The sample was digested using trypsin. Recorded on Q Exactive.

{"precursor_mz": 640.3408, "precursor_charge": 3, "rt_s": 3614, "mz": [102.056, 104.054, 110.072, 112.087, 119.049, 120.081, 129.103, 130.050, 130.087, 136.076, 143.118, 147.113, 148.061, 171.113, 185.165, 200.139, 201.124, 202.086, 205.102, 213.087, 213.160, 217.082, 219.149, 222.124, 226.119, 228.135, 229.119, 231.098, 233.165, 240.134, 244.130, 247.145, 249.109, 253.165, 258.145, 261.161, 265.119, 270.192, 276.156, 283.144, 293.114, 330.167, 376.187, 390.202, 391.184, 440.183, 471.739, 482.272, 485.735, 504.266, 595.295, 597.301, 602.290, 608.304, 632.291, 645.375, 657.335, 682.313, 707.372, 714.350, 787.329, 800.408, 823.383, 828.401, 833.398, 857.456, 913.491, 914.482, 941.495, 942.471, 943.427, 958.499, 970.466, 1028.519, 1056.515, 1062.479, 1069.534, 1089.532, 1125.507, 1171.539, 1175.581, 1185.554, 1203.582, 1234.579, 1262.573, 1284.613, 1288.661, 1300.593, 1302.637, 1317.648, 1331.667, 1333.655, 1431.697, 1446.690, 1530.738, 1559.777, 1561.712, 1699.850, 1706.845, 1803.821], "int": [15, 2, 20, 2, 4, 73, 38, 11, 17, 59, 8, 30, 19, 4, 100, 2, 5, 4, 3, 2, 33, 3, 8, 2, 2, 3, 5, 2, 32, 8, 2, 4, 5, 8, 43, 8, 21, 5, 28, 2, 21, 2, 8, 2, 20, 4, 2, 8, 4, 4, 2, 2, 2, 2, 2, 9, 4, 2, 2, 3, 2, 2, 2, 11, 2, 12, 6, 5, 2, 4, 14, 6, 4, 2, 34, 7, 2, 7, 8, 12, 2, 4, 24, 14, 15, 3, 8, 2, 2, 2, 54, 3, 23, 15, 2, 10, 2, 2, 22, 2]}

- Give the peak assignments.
  185.165	a2
120.081	F immonium
1331.667	y11
258.145	y2-H2O
129.103	y1-H2O
213.160	b2
233.165	internal-FI-CO
147.113	y1
276.156	y2
1706.845	y14
391.184	y3
130.087	y1-NH3
1446.690	y12
102.056	E immonium
1559.777	y13
482.272	internal-DIRP
376.187	internal-FID
219.149	internal-VF-CO
261.161	internal-FI
1062.479	y9
201.124	internal-ID-CO
270.192	internal-IR
229.119	internal-ID
247.145	internal-VF
504.266	y4
657.335	y11-H2O++
228.135	internal-NI
217.082	internal-DT
104.054	M immonium
213.087	internal-PD
200.139	internal-NI-CO
112.087	R-NH3 immonium

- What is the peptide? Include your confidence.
  IVFIDIRPDTMNIDEK
Est. probability: 0.99

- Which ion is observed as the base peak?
  The ion a2 gives the peak at m/z 185.165; it corresponds to the first 2 residues (IV), charge 1+, minus CO.

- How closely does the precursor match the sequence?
  Theoretical m/z = 640.3363, thus error = +7.1 ppm.